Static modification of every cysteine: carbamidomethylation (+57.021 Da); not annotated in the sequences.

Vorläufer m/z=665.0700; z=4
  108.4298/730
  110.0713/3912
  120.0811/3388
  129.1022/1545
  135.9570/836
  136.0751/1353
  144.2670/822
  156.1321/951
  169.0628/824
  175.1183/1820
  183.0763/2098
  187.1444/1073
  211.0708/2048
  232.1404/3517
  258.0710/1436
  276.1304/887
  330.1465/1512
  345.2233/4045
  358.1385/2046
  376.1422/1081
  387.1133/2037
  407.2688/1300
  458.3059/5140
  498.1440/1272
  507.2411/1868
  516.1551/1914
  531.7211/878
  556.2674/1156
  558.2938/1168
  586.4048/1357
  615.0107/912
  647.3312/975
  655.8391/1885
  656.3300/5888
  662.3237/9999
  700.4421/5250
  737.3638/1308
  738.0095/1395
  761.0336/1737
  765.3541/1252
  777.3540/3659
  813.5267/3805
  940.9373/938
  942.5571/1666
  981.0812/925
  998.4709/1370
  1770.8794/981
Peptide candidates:
1. GTFS[Formyl]QLSELHCDKLHVDPENFR: 0.15
2. GT[Formyl]FSQLSELHCDKLHVDPENFR: 0.10
3. [Formyl]-GTFSQLSELHCDKLHVDPENFR: 0.10
4. another sequence or form: 0.65
Identified fragments (top candidate):
ion	m/z
imm(H)	110.0713
imm(F)	120.0811
y1	175.1183
y8++	507.2411
y13+++	556.2674
b6	662.3237
y12++	765.3541
y6	777.3540
b16++	940.9373
b17++	998.4709

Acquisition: The sample material stems from Homo sapiens. Sample conditions: run type: fraction series; material: kidney cortex biopsy, pooled; fraction: gel slice 22. The protease used was trypsin. Data acquired on Q Exactive HF.